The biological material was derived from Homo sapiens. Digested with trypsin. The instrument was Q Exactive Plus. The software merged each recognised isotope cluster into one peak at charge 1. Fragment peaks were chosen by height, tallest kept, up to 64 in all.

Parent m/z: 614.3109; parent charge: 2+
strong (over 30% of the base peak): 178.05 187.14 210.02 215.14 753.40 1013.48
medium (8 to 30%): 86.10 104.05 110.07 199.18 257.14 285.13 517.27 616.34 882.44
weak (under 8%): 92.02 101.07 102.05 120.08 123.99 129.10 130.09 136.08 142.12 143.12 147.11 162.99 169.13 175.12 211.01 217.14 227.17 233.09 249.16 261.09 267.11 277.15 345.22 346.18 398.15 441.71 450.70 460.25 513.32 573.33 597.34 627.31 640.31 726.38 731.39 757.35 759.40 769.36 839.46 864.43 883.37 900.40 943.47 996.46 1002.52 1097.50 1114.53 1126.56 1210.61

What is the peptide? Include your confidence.
TIMEHVRDNL
How sure: almost certain

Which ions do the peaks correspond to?
86.10: imm(L/I)
102.05: imm(E)
104.05: imm(M)
110.07: imm(H)
187.14: a2
215.14: b2
233.09: internal-ME-28
261.09: internal-ME
267.11: internal-EH
346.18: b3
398.15: internal-MEH
517.27: y4
616.34: y5
753.40: y6
864.43: y7-18
882.44: y7
996.46: y8-17
1013.48: y8
1126.56: y9

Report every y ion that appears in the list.
y4, y5, y6, y7, y8 and y9.

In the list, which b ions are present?
b2 and b3.

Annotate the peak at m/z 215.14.
Ion b2 is the peak at m/z 215.14: the first 2 residues (TI), charge 1+.